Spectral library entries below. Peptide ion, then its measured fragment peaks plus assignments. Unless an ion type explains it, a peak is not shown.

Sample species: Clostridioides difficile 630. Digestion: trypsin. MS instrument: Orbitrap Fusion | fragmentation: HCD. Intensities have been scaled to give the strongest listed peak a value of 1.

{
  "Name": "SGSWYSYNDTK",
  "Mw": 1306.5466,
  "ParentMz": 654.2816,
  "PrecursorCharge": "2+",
  "peakList": [[145.061,0.20,"b2"],[147.113,0.07,"y1"],[159.092,1.00,"imm W"],[204.098,0.05,"a3"],[214.082,0.05,"b3-H2O"],[223.108,0.07,"int. YS-CO"],[230.077,0.06,"int. ND"],[230.149,0.04,"y2-H2O"],[232.092,0.15,"b3"],[246.124,0.28,"int. SW-CO"],[248.160,0.41,"y2"],[251.103,0.09,"int. YS"],[256.108,0.07,"int. SW-H2O"],[274.119,0.19,"int. SW"],[278.113,0.04,"int. YN"],[331.126,0.05,"int. NDT"],[363.187,0.18,"y3"],[393.141,0.08,"int. YND"],[400.162,0.13,"b4-H2O"],[418.175,0.04,"b4"],[459.224,0.03,"y4-H2O"],[460.204,0.06,"y4-NH3"],[477.231,0.24,"y4"],[480.174,0.06,"int. SYND"],[563.221,0.06,"b5-H2O"],[622.279,0.03,"y5-H2O"],[640.295,0.27,"y5"],[709.321,0.03,"y6-H2O"],[727.327,0.80,"y6"],[872.375,0.08,"y7-H2O"],[890.390,0.82,"y7"],[1059.451,0.04,"y8-NH3"],[1076.470,0.12,"y8"]]
}
How sure: 99%

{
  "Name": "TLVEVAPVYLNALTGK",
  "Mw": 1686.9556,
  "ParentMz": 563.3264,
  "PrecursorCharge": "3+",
  "peakList": [[187.145,1.00,"a2"],[197.128,0.22,"b2-H2O"],[201.123,0.23,"y4-NH3 2+"],[204.133,0.23,"y2"],[215.139,0.45,"b2"],[229.118,0.37,"int. VE"],[299.170,0.20,"int. LNA"],[305.180,0.42,"y3"],[328.186,0.17,"int. VEV"],[391.196,0.15,"int. YLN"],[418.266,0.27,"y4"],[443.250,0.27,"b4"],[489.302,0.35,"y5"],[595.344,0.43,"b6-H2O"],[603.346,0.62,"y6"],[613.354,0.35,"b6"],[716.428,0.42,"y7"],[879.482,0.61,"y8"]]
}
How sure: 99%